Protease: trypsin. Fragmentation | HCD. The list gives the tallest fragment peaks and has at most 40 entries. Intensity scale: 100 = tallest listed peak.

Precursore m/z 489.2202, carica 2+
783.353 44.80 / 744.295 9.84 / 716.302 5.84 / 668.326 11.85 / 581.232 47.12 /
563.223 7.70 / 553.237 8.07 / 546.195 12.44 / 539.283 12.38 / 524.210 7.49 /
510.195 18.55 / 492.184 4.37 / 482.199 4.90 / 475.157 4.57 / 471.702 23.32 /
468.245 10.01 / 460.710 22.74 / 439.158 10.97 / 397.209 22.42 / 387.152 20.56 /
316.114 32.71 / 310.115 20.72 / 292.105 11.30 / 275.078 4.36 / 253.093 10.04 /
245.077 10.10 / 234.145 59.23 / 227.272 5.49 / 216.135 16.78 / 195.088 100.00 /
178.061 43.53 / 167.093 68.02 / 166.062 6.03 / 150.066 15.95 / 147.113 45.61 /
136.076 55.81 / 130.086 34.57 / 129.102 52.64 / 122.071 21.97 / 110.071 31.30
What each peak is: 195.088 b2, 167.093 a2, 234.145 y2, 136.076 imm Y, 129.102 y1-18, 581.232 b6, 147.113 y1, 783.353 y7, 130.086 y1-17, 316.114 int. DEA, 110.071 imm H, 460.710 y8^2, 397.209 y3, 310.115 b3, 387.152 int. DEAA, 510.195 b5, 216.135 y2-18, 539.283 y5, 668.326 y6, 292.105 b3-18, 439.158 b4, 245.077 int. DE, 253.093 int. HD, 468.245 y4, 744.295 b7, 553.237 a6, 563.223 b6-18, 716.302 a7, 482.199 a5, 492.184 b5-18
Putative peptide: GHDEAAYSK (prob. 99%)
Formula: C41H60N12O16
Calculated mass: 976.4250 Da
Mass error: +0.8 ppm
Matched intensity: 85%
Bonds covered: 8 of 8
Neutral mass: 976.426 Da
Residues the ladder does not order: none